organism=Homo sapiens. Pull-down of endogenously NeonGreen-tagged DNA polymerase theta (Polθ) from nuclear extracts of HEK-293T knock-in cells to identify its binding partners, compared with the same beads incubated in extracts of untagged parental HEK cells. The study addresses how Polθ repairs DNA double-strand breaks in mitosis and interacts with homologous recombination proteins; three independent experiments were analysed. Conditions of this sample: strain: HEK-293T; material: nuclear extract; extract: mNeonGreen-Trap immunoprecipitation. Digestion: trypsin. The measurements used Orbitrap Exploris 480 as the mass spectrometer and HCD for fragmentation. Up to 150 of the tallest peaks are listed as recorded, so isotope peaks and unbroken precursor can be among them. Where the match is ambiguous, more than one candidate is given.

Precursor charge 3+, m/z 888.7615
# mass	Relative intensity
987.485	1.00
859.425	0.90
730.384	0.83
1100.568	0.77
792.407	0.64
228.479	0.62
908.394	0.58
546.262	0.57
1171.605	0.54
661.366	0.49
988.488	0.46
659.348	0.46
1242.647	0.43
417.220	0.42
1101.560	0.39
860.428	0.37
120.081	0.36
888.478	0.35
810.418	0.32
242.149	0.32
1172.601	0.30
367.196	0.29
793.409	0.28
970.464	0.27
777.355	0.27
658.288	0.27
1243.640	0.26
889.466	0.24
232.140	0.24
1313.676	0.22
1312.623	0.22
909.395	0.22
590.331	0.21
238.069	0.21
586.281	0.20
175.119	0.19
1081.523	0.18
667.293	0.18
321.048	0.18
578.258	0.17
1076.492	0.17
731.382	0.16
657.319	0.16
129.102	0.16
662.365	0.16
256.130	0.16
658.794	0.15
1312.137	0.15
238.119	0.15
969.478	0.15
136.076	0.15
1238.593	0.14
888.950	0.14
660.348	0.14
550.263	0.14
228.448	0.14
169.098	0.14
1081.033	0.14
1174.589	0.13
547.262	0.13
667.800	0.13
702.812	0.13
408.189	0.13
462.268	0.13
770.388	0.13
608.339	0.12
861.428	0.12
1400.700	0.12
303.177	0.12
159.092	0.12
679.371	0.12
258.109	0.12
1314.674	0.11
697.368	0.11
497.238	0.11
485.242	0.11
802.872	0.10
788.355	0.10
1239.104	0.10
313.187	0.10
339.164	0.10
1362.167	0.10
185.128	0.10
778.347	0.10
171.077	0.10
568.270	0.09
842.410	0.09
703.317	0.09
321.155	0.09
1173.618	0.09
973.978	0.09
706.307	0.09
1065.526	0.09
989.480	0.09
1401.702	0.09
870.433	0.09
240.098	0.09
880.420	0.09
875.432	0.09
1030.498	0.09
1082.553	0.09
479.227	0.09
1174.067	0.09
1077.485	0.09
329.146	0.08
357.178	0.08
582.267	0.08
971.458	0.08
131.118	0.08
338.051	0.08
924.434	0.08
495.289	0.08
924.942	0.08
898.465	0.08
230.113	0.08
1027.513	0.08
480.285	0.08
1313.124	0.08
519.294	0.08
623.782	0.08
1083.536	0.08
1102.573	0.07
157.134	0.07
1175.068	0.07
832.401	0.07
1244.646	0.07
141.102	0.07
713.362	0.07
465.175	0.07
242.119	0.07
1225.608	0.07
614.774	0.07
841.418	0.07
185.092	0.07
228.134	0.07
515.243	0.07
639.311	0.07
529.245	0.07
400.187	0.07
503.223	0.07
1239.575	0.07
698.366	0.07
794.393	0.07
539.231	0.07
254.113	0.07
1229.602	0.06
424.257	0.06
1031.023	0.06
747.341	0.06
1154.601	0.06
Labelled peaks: int PA-CO at 141.102 | int AL-CO at 157.134 | int PA at 169.098 | y1 at 175.119 | int AL at 185.128 | int SAA at 230.113 | y2 at 232.140 | int PAS-H2O at 238.119 | int QE-H2O at 240.098 | int LQ at 242.149 | b3-H3PO4 at 254.113 | int PAS at 256.130 | int QE at 258.109 | y3 at 303.177 | int ALQ at 313.187 | int QEA at 329.146 | int LEN-H2O at 339.164 | int LEN at 357.178 | b4-H3PO4 at 367.196 | y4 at 417.220 | b4 at 465.175 | b5-H3PO4 at 480.285 | y9-H2O^2 at 485.242 | int PASTSA at 515.243 | y5 at 546.262 | y5+i at 547.262 | a5 at 550.263 | b5 at 578.258 | b7-H3PO4 at 608.339 | y6 at 659.348 | y6+i at 660.348 | b8-H3PO4 at 679.371 | y7-NH3 at 713.362 | y7 at 730.384 | y7+i at 731.382 | b8 at 777.355 | b9-H3PO4 at 810.418 | y8-H2O at 841.418 | y8 at 859.425 | y8+i at 860.428 | y8+2i at 861.428 | y18-NH3^2 at 870.433 | b9 at 908.394 | b9+i at 909.395 | y9-H2O at 969.478 | y9-NH3 at 970.464 | y9 at 987.485 | y9+i at 988.488 | b11 at 1076.492 | y10-H2O at 1082.553 | y10-NH3 at 1083.536 | y10 at 1100.568 | y11 at 1171.605 | y11+i at 1172.601 | y12-NH3 at 1225.608 | y12 at 1242.647 | y12+i at 1243.640 | y12+2i at 1244.646 | y13 at 1313.676 | y13+i at 1314.674 | y14 at 1400.700 | y14+i at 1401.702
Possible peptides:
- PS[+79.9663]SLLGAAMPASTSAAALQEALENAGR (confidence 0.65)
- PSS[+79.9663]LLGAAMPASTSAAALQEALENAGR (confidence 0.35)
Protein match: Nuclear pore complex protein Nup155 (NUP155, O75694) | Location: 2-28